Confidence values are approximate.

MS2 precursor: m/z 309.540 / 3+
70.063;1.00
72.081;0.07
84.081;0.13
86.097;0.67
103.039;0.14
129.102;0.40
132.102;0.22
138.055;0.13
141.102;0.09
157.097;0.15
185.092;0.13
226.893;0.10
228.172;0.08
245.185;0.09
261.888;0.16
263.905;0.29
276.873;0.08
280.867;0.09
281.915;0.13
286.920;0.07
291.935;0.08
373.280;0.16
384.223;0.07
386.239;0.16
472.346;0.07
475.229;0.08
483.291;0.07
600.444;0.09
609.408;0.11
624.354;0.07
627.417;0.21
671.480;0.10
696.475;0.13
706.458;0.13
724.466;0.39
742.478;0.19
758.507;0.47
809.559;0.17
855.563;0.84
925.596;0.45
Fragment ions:
132.102	y1 +L
245.185	y2 +L
373.280	y3 +K
472.346	y4 +V
600.444	y5 +K
671.480	y6 +A
758.507	y7 +S
855.563	y8 +P
141.102	a2
157.097	int(PS-CO)
185.092	int(PS)
228.172	int(KV)
384.223	int(PSAK)
386.239	int(SAKV)
483.291	int(PSAKV)
72.081	immonium V
84.081	immonium K-NH3
86.097	immonium L/I
Best candidate: APSAKVKLL, firm
Cleavages seen: 8 of 8
Protein: M-phase phosphoprotein 8 (MPHOSPH8, Q99549)
Protein positions: 843-851
Organism: Homo sapiens
Precursor neutral mass: 925.598 Da

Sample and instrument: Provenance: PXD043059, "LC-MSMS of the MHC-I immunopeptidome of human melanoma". Taxon: Homo sapiens. Sample conditions: extract: MHC class I immunoprecipitated peptides. Protease digestion: not performed. Instrument for these spectra: orbitrap.